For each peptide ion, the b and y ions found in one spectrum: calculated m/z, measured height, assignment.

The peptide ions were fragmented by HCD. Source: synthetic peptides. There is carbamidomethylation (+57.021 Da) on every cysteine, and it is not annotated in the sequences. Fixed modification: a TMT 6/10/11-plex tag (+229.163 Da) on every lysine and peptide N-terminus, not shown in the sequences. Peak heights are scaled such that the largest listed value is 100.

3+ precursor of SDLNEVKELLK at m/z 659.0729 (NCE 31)
432.229	50% (b2)
594.410	100% (y6^2)
622.866	50% (b7^2)
687.387	100% (b8^2)
743.930	50% (b9^2)
772.495	100% (y9^2)
800.472	50% (b10^2)

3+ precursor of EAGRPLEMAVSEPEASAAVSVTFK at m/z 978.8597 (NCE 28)
359.213	3% (b1)
376.276	20% (y1)
491.780	5% (b7^2)
523.344	24% (y2)
557.300	3% (b8^2)
592.818	6% (b9^2)
624.392	66% (y3)
642.353	20% (b10^2)
643.372	3% (b4)
685.869	9% (b11^2)
718.403	33% (y12^2)
723.460	58% (y4)
750.390	100% (b12^2)
798.916	8% (b13^2)
810.492	98% (y5)
863.438	45% (b14^2)
898.956	45% (b15^2)
909.561	39% (y6)
942.472	47% (b16^2)
977.991	61% (b17^2)
980.598	36% (y7)
982.552	4% (b7)
1013.509	96% (b18^2)
1051.635	15% (y8)
1063.043	75% (b19^2)
1098.077	8% (y19^2)
1106.559	50% (b20^2)
1138.667	21% (y9)
1156.094	16% (b21^2)
1184.630	4% (b9)
1206.618	9% (b22^2)
1209.704	12% (y10)
1283.698	7% (b10)
1370.730	5% (b11)
1435.799	25% (y12)
1499.773	19% (b12)

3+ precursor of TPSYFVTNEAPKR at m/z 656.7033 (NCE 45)
175.119	69% (y1)
315.218	11% (y3^2)
331.218	100% (b1)
350.737	37% (y4^2)
415.258	5% (y5^2)
472.280	5% (y6^2)
515.303	58% (b3)
522.804	7% (y7^2)
572.338	5% (y8^2)
629.430	26% (y3)
645.872	5% (y9^2)
678.366	97% (b4)
700.467	43% (y4)
727.404	5% (y10^2)
770.920	7% (y11^2)
819.446	15% (y12^2)
825.434	62% (b5)
829.509	15% (y5)
897.496	3% (b12^2)
924.503	13% (b6)
943.552	21% (y6)
1025.551	8% (b7)
1044.600	47% (y7)
1139.593	3% (b8)
1143.668	26% (y8)
1290.737	20% (y9)
1453.800	7% (y10)
1540.832	10% (y11)

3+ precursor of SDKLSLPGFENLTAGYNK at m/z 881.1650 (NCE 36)
317.202	3% (b1)
376.276	28% (y1)
395.247	5% (b3^2)
432.229	21% (b2)
451.789	9% (b4^2)
490.319	35% (y2)
495.305	49% (b5^2)
551.847	44% (b6^2)
600.374	6% (b7^2)
628.884	21% (b8^2)
653.382	17% (y3)
693.367	2% (y10^2)
702.419	14% (b9^2)
710.403	63% (y4)
766.940	21% (b10^2)
770.404	3% (y12^2)
781.441	54% (y5)
789.487	8% (b3)
823.961	37% (b11^2)
870.462	1% (y14^2)
880.503	9% (b12^2)
882.488	100% (y6)
902.571	10% (b4)
931.027	4% (b13^2)
966.546	1% (b14^2)
989.603	22% (b5)
995.057	2% (b15^2)
995.572	15% (y7)
1102.687	33% (b6)
1109.615	11% (y8)
1238.658	6% (y9)
1256.761	3% (b8)
1385.726	3% (y10)
1403.830	2% (b9)
1442.748	2% (y11)
1532.872	2% (b10)
1539.800	8% (y12)